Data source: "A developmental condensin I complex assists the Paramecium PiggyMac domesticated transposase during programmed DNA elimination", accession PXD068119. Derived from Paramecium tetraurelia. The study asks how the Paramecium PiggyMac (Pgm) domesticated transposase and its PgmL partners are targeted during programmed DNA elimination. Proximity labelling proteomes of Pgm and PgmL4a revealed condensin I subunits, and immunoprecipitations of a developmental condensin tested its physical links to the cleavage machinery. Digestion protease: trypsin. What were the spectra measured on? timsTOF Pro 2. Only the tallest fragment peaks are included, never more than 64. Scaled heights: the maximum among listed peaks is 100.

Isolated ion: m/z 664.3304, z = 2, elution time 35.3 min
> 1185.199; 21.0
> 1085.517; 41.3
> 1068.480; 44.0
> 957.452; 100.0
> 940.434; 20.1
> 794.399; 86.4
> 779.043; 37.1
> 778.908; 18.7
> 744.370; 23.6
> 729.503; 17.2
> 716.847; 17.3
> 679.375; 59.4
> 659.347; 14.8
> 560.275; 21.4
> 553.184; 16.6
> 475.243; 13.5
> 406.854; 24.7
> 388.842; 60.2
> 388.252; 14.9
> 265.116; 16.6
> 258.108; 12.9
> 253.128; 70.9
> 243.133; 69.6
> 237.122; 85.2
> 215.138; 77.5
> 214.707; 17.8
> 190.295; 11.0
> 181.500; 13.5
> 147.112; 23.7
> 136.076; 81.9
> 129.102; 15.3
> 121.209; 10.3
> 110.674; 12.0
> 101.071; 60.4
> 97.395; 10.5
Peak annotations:
  147.112 y(1) +K
  388.252 y(3) +QI
  679.375 y(5) +YQ
  794.399 y(6) +D
  957.452 y(7) +Y
  1085.517 y(8) +Q
  243.133 b(2) +IE
  129.102 y(1)-H2O
  940.434 y(7)-NH3
  1068.480 y(8)-NH3
  215.138 a(2)
  258.108 internal EQ
  101.071 imm(Q)
  136.076 imm(Y)
Putative peptide: IEQYDYQQIK, 99%
Calculated mass: 1326.6456 Da; Organism: Paramecium tetraurelia; Observed mass: 1326.646 Da; Residues whose order the peaks leave open: I1-E2, Y6-Q7, Q8-I9